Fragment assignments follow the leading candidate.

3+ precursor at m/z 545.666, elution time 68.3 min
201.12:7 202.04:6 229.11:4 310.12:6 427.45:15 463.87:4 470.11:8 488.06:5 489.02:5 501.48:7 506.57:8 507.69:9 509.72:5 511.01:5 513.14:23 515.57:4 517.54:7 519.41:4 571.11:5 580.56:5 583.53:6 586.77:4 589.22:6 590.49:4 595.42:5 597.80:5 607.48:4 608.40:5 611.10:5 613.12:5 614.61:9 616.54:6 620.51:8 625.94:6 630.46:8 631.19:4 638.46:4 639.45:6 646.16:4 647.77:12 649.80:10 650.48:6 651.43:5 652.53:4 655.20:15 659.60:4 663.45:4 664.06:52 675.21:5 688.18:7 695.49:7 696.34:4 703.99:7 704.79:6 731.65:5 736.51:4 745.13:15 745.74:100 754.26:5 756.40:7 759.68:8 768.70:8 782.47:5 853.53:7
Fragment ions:
* 756.40 = y7
* 853.53 = y8
* 427.45 = y8++
* 647.77 = y12++
* 507.69 = y14+++
* 470.11 = b4
* 782.47 = b7
* 759.68 = b14++
* 201.12 = a2
Leading candidate: DIIKAKLPPNVAEKV
Reliability: almost certain
Elemental formula: C75H131N19O21; Monoisotopic mass: 1633.9767 Da; Intensity explained: 14%; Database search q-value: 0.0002; Protein: Calnexin homolog (cal1, P36581); Order not shown by the fragments: A5-L7, P9-K14

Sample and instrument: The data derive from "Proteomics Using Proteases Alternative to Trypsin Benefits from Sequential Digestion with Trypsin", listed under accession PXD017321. Sample source (organism): Schizosaccharomyces pombe OY26. Sample details: strain: oy26; material: whole cell lysate; extract: in-gel digest with AspN. Cleaved with Asp-N. The mass spectrometer used was LTQ Orbitrap Elite, with CID as the fragmentation method. Fragment m/z values are accurate only to about 0.5.